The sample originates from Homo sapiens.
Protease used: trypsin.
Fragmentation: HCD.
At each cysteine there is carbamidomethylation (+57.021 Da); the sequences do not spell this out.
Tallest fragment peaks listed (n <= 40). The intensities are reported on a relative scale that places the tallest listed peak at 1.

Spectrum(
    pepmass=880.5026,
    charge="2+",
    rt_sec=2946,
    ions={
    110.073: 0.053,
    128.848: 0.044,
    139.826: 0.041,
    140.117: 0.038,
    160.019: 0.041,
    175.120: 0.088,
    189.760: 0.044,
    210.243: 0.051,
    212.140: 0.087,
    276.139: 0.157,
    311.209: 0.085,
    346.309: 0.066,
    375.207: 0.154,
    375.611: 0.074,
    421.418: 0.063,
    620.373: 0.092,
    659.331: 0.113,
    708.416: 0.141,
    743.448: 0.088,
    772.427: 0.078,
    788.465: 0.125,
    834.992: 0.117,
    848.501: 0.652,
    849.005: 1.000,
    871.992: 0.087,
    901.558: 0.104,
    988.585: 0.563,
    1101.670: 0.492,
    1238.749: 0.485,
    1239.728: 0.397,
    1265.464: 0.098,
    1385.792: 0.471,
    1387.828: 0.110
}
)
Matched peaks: {"175.120": "y1 +R", "788.465": "y7", "901.558": "y8 +L", "988.585": "y9 +S", "1101.670": "y10 +L", "1385.792": "y12 +FH", "276.139": "b2 +M(ox)K", "375.207": "b3 +V", "659.331": "b5 +FH", "772.427": "b6 +L", "212.140": "b2-CH4SO", "311.209": "b3-CH4SO", "848.501": "precursor-CH4SO 2+", "871.992": "precursor-NH3 2+", "110.073": "immonium H", "849.005": "precursor-CH4SO 2+ 13C"}
Proposed sequence: M(ox)KVFHLSLSQSVVLR
Match probability: 0.99
Modifications: oxidation on M1 | Theoretical neutral mass: 1758.9815 Da | Mass error: +5.2 ppm | Intensity explained: 68% | Bond coverage: 7 of 14